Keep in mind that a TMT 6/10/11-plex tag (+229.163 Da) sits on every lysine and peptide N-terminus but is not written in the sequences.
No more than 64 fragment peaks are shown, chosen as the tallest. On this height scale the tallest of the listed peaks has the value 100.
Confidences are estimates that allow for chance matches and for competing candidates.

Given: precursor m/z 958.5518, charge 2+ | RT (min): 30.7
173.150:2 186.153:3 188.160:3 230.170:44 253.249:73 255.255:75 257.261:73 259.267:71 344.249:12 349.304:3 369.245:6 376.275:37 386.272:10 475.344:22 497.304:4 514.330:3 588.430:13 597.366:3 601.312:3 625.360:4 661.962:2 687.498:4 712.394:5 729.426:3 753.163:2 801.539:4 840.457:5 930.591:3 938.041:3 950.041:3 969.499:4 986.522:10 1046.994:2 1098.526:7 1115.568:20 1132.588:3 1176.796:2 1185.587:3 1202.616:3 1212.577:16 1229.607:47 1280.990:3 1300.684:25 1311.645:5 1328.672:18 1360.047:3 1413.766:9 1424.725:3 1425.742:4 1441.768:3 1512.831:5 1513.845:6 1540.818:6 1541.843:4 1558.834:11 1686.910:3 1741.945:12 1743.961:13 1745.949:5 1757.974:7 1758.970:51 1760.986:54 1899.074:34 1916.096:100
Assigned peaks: {"230.170": "intact tag", "376.275": "y1", "386.272": "b1", "475.344": "y2", "497.304": "b2-NH3", "514.330": "b2", "588.430": "y3", "625.360": "b3-NH3", "687.498": "y4", "712.394": "b4-NH3", "729.426": "b4", "801.539": "y5", "840.457": "b5-NH3", "930.591": "y6", "950.041": "parent-NH3^2+", "969.499": "b6-NH3", "986.522": "b6", "1098.526": "b7-NH3", "1115.568": "b7", "1212.577": "b8-NH3", "1229.607": "b8", "1300.684": "a9", "1311.645": "b9-NH3", "1328.672": "b9", "1413.766": "a10", "1424.725": "b10-NH3", "1441.768": "b10", "1512.831": "y11-H2O", "1513.845": "y11-H2O M+1", "1540.818": "b11", "1916.096": "parent"}
Match: RQQSQEENVIVK [0.99]
Chemical formula: C76[13C]8H144N22[15N]2O26
Precursor mass error: -0.1 ppm
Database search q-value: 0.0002
Measured neutral mass: 1915.089 Da

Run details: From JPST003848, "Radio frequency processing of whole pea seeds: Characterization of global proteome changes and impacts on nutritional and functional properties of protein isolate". The sample comes from Lathyrus oleraceus subsp. oleraceus. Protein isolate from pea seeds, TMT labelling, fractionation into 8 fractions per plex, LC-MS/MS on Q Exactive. Sample conditions: material: seed protein isolate. The proteins underwent trypsin digestion. The spectra were recorded on Q Exactive.